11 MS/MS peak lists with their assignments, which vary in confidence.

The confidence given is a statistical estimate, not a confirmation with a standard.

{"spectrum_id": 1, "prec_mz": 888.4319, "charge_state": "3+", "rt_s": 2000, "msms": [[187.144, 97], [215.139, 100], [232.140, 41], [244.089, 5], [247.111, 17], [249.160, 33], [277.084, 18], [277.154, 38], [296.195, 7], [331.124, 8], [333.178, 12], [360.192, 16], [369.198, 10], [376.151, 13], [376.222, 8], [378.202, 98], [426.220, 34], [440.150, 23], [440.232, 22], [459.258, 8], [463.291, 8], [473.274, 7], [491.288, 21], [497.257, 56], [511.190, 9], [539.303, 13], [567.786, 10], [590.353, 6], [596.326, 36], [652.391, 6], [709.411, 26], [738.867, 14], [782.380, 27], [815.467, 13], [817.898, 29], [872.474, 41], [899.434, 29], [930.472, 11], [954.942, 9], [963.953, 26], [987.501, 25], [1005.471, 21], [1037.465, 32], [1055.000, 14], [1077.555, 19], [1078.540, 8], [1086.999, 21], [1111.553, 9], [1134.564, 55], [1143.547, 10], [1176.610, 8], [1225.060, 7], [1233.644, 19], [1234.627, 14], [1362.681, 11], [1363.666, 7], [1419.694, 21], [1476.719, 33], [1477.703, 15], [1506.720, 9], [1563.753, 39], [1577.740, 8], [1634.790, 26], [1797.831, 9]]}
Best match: TLYLVM[Oxidation]EYASGGEVFDYLVAH[Carbamidomethyl]GR (75%); or something else (25%)
Measured neutral mass: 2662.274 Da
Peak annotations:
a2: 187.14
b2: 215.14
y2: 232.14
VM[Oxidation] internal: 247.11
LY-CO internal: 249.16
M[Oxidation]E internal: 277.08
LY internal: 277.15
SGGE internal: 331.12
b3-H2O: 360.19
VM[Oxidation]E internal: 376.15
YLV internal: 376.22
b3: 378.20
y3: 426.22
M[Oxidation]EY internal: 440.15
a4: 463.29
b4-H2O: 473.27
b4: 491.29
y4: 497.26
y9^2: 567.79
b5: 590.35
y5: 596.33
y6: 709.41
y13^2: 738.87
y14^2: 782.38
y15^2: 817.90
y7: 872.47
y16^2: 899.43
y17-H2O^2: 954.94
y17^2: 963.95
y8: 987.50
y18-CH4SO^2: 1005.47
y18^2: 1037.47
y19-CH4SO^2: 1055.00
y19^2: 1087.00
y20-CH4SO^2: 1111.55
y9: 1134.56
y20^2: 1143.55
y10: 1233.64
y11: 1362.68
y12: 1419.69
y13: 1476.72
y14: 1563.75
y15: 1634.79

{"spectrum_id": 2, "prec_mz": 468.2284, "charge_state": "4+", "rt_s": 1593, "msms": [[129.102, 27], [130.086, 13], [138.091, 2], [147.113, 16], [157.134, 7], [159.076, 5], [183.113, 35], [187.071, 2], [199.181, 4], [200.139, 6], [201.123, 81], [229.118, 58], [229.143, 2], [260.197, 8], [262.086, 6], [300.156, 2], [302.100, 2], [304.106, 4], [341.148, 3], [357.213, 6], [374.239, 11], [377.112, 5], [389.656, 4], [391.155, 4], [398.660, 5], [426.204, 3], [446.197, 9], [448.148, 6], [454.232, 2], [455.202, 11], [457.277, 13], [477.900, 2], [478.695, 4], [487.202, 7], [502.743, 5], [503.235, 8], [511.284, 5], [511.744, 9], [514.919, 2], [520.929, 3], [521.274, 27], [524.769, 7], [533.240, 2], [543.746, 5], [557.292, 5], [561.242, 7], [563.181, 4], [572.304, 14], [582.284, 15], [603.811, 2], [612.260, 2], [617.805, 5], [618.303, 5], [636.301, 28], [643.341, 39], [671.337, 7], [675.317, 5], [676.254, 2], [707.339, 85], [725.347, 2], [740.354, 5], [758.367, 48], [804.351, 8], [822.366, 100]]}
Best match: not identified
Measured neutral mass: 1868.884 Da

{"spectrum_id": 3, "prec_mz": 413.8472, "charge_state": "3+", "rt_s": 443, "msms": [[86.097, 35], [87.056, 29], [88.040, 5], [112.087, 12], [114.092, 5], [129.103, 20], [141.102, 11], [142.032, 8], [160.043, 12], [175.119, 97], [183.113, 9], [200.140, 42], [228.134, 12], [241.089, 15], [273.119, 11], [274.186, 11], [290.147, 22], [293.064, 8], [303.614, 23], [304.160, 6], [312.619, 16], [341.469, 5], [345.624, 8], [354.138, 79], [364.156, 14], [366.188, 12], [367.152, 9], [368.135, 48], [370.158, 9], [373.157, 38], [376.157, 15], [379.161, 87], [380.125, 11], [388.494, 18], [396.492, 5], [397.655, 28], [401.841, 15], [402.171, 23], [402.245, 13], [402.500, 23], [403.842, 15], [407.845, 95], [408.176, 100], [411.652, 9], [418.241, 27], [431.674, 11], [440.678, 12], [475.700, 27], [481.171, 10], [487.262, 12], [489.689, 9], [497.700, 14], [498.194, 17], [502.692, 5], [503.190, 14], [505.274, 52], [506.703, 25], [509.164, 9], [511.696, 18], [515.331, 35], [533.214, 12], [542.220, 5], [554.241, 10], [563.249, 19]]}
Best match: NLNEPESKDR with a calcium ion in place of two protons (+37.947 Da) (unlocalised) (90%)
Protein match: Serine/threonine-protein kinase MARK2 (MARK2, Q7KZI7)
Measured neutral mass: 1238.520 Da
Peak annotations:
Imm-L/I: 86.10
a1: 87.06
Imm-D: 88.04
Imm-R-NH3: 112.09
y1: 175.12
a2: 200.14
b2: 228.13
y2-NH3: 273.12
y2: 290.15
y6^2: 366.19
parent-H2O^3: 407.85
parent-NH3^3: 408.18
y3: 418.24
y7-H2O^2: 440.68
b8^2: 475.70
a4: 481.17
y4-H2O: 487.26
y8-H2O^2: 497.70
y8-NH3^2: 498.19
y4: 505.27
y8^2: 506.70
b4: 509.16
b9^2: 533.21
y9-H2O^2: 554.24
y9^2: 563.25

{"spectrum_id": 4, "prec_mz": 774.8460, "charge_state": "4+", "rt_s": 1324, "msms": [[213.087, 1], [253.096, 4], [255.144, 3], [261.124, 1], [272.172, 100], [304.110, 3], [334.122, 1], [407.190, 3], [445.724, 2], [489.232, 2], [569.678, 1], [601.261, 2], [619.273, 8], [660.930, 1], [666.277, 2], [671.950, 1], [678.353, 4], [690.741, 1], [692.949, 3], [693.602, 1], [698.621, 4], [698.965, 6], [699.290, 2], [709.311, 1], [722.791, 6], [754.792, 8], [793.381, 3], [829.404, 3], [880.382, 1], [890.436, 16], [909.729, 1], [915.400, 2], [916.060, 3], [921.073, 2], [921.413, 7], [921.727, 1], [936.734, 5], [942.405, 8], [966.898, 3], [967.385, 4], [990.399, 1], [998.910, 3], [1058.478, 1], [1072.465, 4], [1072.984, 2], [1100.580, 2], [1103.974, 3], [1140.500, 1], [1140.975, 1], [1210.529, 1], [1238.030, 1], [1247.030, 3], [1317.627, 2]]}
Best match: WM[Oxidation]NVGHEDDELKPYVEPLPDYKDPR with a calcium ion in place of two protons (+37.947 Da) (unlocalised) (40%); or something else (60%)
Measured neutral mass: 3095.355 Da
Peak annotations:
PD internal: 213.09
y2-NH3: 255.14
PY internal: 261.12
y2: 272.17
b2: 334.12
DYK internal: 407.19
y7^2: 445.72
PYVE internal: 489.23
b9^2: 569.68
PDYKD internal: 619.27
b16^3: 666.28
y5: 678.35
b11^2: 690.74
b17^3: 698.62
b12^2: 754.79
y6: 793.38
y7: 890.44
b23^3: 942.41
b16-NH3^2: 990.40
b16^2: 998.91
y9: 1100.58
b18^2: 1103.97

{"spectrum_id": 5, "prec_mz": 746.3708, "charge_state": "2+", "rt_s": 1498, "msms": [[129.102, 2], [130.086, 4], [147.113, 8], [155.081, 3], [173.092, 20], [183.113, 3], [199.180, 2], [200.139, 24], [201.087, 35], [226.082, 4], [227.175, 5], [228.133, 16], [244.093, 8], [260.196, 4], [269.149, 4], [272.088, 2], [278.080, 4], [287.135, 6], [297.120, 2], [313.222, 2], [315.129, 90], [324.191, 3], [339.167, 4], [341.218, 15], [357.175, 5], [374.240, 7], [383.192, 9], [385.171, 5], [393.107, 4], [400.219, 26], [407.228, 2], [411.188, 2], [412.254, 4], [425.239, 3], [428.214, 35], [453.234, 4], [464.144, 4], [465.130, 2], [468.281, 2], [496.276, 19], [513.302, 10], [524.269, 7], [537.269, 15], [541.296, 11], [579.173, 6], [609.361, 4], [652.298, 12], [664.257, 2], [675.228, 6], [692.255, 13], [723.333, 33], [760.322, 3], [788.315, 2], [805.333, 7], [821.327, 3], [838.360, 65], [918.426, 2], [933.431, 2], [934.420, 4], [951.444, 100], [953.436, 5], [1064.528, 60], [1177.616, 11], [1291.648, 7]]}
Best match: AENLLLDADM[Dioxidation]NIK (90%)
Formula: C62H106N16O24S
Precursor error: -1.1 ppm
Matched intensity: 86%
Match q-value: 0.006
Measured neutral mass: 1490.727 Da
Residues whose order the peaks leave open: A1-E2
Peak annotations:
y1-H2O: 129.10
y1-NH3: 130.09
y1: 147.11
a2: 173.09
LL-CO internal: 199.18
NL-CO internal: 200.14
b2: 201.09
EN-H2O internal: 226.08
LL internal: 227.18
NL internal: 228.13
EN internal: 244.09
y2: 260.20
M[Dioxidation]N internal: 278.08
a3: 287.14
b3-H2O: 297.12
b3: 315.13
ENL-H2O internal: 339.17
NLL internal: 341.22
ENL internal: 357.18
y3: 374.24
DM[Dioxidation]N internal: 393.11
a4: 400.22
b4-NH3: 411.19
b4: 428.21
ADM[Dioxidation]N internal: 464.14
DADM[Dioxidation] internal: 465.13
a5: 513.30
b5-NH3: 524.27
y4: 537.27
b5: 541.30
y5: 652.30
y6: 723.33
y7-NH3: 821.33
y7: 838.36
y8-H2O: 933.43
y8-NH3: 934.42
y8: 951.44
y9: 1064.53
y10: 1177.62
y11: 1291.65

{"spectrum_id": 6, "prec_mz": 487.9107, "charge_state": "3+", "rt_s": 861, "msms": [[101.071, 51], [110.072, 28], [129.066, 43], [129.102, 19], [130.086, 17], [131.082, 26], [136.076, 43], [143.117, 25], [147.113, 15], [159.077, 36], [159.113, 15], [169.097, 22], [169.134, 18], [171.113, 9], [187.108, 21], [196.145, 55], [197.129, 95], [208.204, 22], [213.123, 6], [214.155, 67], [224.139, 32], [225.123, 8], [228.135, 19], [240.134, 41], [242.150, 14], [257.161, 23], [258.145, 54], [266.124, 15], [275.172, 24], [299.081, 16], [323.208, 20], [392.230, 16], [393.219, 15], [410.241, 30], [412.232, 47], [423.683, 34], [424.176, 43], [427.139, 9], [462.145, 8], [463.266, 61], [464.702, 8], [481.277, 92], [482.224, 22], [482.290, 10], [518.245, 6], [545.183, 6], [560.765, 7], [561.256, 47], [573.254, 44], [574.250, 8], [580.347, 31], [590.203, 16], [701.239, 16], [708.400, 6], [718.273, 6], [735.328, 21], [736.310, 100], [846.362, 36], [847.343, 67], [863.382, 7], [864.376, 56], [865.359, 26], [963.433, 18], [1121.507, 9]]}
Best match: QIVSAVQ[Deamidated]YC[Carbamidomethyl]HQK (50%); or QIVSAVQYC[Carbamidomethyl]HQ[Deamidated]K (5%); or something else (45%)
Measured neutral mass: 1460.710 Da
Peak annotations under the best match:
a1: 101.07
Imm-H: 110.07
y1-H2O: 129.10
y1-NH3: 130.09
SA-CO internal: 131.08
Imm-Y: 136.08
AV-CO internal: 143.12
y1: 147.11
SA internal: 159.08
VS-CO internal: 159.11
VS-H2O internal: 169.10
AV internal: 171.11
VS internal: 187.11
a2: 214.16
b2-H2O: 224.14
b2-NH3: 225.12
b2: 242.15
y2-H2O: 257.16
y2-NH3: 258.15
HQ internal: 266.12
y2: 275.17
b3-H2O: 323.21
b4-H2O: 410.24
y3: 412.23
y6-NH3^2: 424.18
b5-H2O: 481.28
y7^2: 482.22
y9^2: 561.26
b6-H2O: 580.35
Q[Deamidated]YC[Carbamidomethyl]H internal: 590.20
y5: 735.33
y6-NH3: 847.34
y6: 864.38
y7: 963.43
y9: 1121.51

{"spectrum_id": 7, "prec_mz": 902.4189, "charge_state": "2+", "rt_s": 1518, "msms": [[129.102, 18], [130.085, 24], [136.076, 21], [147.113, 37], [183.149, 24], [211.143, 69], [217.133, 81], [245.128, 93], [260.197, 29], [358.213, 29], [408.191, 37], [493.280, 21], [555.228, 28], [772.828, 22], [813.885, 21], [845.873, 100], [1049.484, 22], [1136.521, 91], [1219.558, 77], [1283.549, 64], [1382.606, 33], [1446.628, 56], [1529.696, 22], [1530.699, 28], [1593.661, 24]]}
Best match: IPFYM[Oxidation]STD[Carbamidomethyl]C[Carbamidomethyl]ENLLK (35%); or IPFYM[Oxidation]STDC[Carbamidomethyl]E[Carbamidomethyl]NLLK (35%); or something else (30%)
Measured neutral mass: 1802.823 Da
Peak annotations under the best match:
y1-H2O: 129.10
y1-NH3: 130.09
Imm-Y: 136.08
y1: 147.11
a2: 183.15
b2: 211.14
PF-CO internal: 217.13
PF internal: 245.13
y2: 260.20
b3: 358.21
PFY internal: 408.19
PFYM[Oxidation] internal: 555.23
y13^2: 845.87
y8: 1049.48
y9: 1136.52
y10-CH4SO: 1219.56
y10: 1283.55
y11: 1446.63
y12-CH4SO: 1529.70
y12-CH4SO M+1: 1530.70
y12: 1593.66

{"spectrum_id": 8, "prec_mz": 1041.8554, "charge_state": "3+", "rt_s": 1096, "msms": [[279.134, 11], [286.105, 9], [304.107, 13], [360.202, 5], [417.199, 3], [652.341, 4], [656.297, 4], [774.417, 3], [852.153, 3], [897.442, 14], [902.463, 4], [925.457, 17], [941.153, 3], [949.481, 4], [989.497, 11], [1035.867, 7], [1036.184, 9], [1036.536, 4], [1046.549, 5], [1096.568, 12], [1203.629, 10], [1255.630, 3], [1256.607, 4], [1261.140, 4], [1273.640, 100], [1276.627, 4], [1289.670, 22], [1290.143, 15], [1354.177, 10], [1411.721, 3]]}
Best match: SSELEGDTITLKPRPSADLTN[Deamidated]SSAPSPSHK (90%)
Formula: C131H215N37O51
Precursor error: +2.4 ppm
Matched intensity: 42%
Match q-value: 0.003
Protein match: Serine/threonine-protein kinase MARK2 (MARK2, Q7KZI7)
Measured neutral mass: 3122.544 Da
Residues whose order the peaks leave open: S1-L4, T8-I9, T10-L11, P13-D18, L19-N21, S22-A24, P25-K30
Peak annotations:
b3-H2O: 286.11
b4: 417.20
y6: 652.34
y9: 897.44
y18^2: 925.46
b18^2: 949.48
y19^2: 989.50
parent-NH3^3: 1036.18
y21^2: 1096.57
y23^2: 1203.63
y24^2: 1261.14
b25-NH3^2: 1276.63
y25^2: 1289.67
y26^2: 1354.18

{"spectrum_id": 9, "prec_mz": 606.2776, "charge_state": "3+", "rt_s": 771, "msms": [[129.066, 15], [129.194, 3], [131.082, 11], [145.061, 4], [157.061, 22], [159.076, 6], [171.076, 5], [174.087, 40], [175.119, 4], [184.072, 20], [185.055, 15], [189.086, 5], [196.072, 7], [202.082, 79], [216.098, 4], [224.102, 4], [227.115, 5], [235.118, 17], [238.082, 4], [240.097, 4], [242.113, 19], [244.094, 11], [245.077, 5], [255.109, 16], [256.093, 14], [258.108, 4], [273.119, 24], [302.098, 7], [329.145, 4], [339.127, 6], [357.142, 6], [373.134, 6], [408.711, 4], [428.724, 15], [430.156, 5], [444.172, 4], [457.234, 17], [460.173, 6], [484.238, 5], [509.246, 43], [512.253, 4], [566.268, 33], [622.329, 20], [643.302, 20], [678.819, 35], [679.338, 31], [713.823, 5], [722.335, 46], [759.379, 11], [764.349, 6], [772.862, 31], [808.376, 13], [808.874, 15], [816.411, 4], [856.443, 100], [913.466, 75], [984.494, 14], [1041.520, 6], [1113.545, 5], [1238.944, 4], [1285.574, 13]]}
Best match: NSATSADEQPH[Carbamidomethyl]IGNYR (55%); or NSATSAD[Carbamidomethyl]EQPHIGNYR (15%); or something else (30%)
Measured neutral mass: 1815.811 Da
Peak annotations under the best match:
SA-CO internal: 131.08
SA internal: 159.08
TS-H2O internal: 171.08
a2: 174.09
y1: 175.12
b2-H2O: 184.07
b2-NH3: 185.06
TS internal: 189.09
b2: 202.08
EQ-H2O internal: 240.10
DE internal: 245.08
b3-H2O: 255.11
b3-NH3: 256.09
EQ internal: 258.11
b3: 273.12
b4-NH3: 357.14
DEQ internal: 373.13
y6^2: 408.71
b5-NH3: 444.17
y7^2: 457.23
y4: 509.25
y5: 622.33
y10^2: 643.30
y11^2: 678.82
y12-NH3^2: 713.82
y12^2: 722.34
y13-NH3^2: 764.35
y13^2: 772.86
y14^2: 808.38
y14^2 M+1: 808.87
y6: 816.41
y7: 913.47
y8: 1041.52

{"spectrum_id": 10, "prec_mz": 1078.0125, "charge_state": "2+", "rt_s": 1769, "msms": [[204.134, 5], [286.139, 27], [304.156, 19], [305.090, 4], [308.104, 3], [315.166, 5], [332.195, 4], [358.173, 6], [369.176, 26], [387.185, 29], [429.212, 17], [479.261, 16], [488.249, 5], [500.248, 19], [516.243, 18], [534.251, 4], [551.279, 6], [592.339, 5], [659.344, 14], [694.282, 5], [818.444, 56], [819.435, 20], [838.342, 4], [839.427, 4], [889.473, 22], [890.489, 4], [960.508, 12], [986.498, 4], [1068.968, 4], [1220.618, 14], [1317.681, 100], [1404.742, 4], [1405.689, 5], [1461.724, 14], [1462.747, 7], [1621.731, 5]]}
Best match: [Carbamidomethyl]-LDTFC[Carbamidomethyl]GSPPYAAPELFQGK (55%); or LD[Carbamidomethyl]TFC[Carbamidomethyl]GSPPYAAPELFQGK (20%); or something else (25%)
Measured neutral mass: 2154.010 Da
Peak annotations under the best match:
y2: 204.13
b2: 286.14
C[Carbamidomethyl]GS internal: 305.09
FC[Carbamidomethyl] internal: 308.10
y3-NH3: 315.17
y3: 332.20
PPY internal: 358.17
b3-H2O: 369.18
b3: 387.19
PPYA internal: 429.21
y4: 479.26
PPYAA internal: 500.25
b4-H2O: 516.24
b4: 534.25
y5: 592.34
y12^2: 659.34
b5: 694.28
y7: 818.44
b7: 838.34
y8: 889.47
y9: 960.51
y11: 1220.62
y12: 1317.68
y13: 1404.74
y14: 1461.72

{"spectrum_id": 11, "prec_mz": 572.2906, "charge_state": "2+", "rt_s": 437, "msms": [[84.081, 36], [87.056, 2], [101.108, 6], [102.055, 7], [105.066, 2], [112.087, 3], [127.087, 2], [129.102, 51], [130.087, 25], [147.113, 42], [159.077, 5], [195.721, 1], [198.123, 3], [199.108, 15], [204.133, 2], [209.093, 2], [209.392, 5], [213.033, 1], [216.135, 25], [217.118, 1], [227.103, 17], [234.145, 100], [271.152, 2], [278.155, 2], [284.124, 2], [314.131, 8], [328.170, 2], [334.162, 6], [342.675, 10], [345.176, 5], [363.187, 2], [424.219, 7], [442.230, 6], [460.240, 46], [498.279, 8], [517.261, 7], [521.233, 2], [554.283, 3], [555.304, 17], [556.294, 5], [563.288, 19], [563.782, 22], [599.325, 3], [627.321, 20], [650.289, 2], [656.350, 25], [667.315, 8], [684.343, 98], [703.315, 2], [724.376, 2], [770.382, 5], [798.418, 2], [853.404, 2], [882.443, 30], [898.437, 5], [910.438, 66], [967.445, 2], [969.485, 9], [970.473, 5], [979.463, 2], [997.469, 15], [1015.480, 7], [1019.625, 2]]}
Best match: [Carbamidomethyl]-RNLNEPESK (40%); or RNLNE[Carbamidomethyl]PESK (25%); or something else (35%)
Measured neutral mass: 1142.567 Da
Peak annotations under the best match:
Imm-K-NH3: 84.08
Imm-N: 87.06
Imm-K: 101.11
Imm-E: 102.06
Imm-R-NH3: 112.09
y1-H2O: 129.10
y1-NH3: 130.09
y1: 147.11
EP-CO internal: 199.11
EP-H2O internal: 209.09
y2-H2O: 216.14
y2-NH3: 217.12
EP internal: 227.10
y2: 234.15
b4^2: 278.16
b2: 328.17
b5-NH3^2: 334.16
b5^2: 342.68
y3-H2O: 345.18
y3: 363.19
y4-H2O: 442.23
y4: 460.24
b4: 555.30
parent-H2O^2: 563.29
parent-NH3^2: 563.78
a5: 656.35
b5-NH3: 667.32
b5: 684.34
a7: 882.44
b7: 910.44
b8-H2O: 979.46
b8: 997.47

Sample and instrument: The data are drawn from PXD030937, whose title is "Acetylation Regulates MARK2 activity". Sample source (organism): Homo sapiens. Proteins were cut into peptides with trypsin. Spectra were recorded on Q Exactive HF using HCD fragmentation.